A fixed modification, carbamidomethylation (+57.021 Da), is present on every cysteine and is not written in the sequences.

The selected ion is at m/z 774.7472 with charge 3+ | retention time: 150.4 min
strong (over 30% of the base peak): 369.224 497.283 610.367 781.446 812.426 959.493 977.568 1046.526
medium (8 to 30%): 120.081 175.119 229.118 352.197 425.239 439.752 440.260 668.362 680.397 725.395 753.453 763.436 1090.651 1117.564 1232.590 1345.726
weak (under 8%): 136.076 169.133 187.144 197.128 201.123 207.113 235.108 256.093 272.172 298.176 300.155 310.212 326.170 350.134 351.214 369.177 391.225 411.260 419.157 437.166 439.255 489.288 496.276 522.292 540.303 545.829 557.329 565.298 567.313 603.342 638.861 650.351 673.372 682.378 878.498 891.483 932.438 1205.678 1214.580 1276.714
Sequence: TPVLEQLPVLDASFSDLGAPPR (fairly high, 90%) / PTVLEQLPVLDASFSDLGAPPR (very low, 5%)
Two adjacent residues could be the other way round.
Chemical formula: C105H168N26O33; Calculated monoisotopic mass: 2321.2267 Da; Mass error: -3.0 ppm; Share of listed intensity explained: 89%; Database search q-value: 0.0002; Source protein: Collagen alpha-2(XI) chain (COL11A2, P13942); Protein positions: 1702-1723; Species: Homo sapiens; Stretches of unproven order: T1-V3
Peak labels (best match): 175.12 y(1); 272.17 y(2); 369.22 y(3); 440.26 y(4); 497.28 y(5); 610.37 y(6); 725.40 y(7); 812.43 y(8); 959.49 y(9); 1046.53 y(10); 1117.56 y(11); 1232.59 y(12); 298.18 b(3); 411.26 b(4); 540.30 b(5); 668.36 b(6); 781.45 b(7); 878.50 b(8); 977.57 b(9); 1090.65 b(10); 1205.68 b(11); 1276.71 b(12); 351.21 y(3)-H2O; 352.20 y(3)-NH3; 1214.58 y(12)-H2O; 522.29 b(5)-H2O; 650.35 b(6)-H2O; 763.44 b(7)-H2O; 1345.73 b(13)-H2O; 753.45 a(7); 169.13 internal PV-CO; 197.13 internal PV; 201.12 internal LD-CO; 207.11 internal SF-CO; 229.12 internal LD; 235.11 internal SF; 300.16 internal LDA; 310.21 internal PVL; 350.13 internal FSD; 425.24 internal PVLD; 437.17 internal SFSD; 439.26 internal PVLE; 496.28 internal PVLDA; 567.31 internal PVLEQ; 680.40 internal PVLEQL; 120.08 immonium F

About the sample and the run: This one is from Homo sapiens. The sample: material: intervertebral disc; extract: 4M guanidine hydrochloride extract, tryptic peptides; fraction: high pH reversed-phase fraction 2. The protease used was trypsin. Fragmentation: HCD; instrument: Orbitrap Fusion Lumos.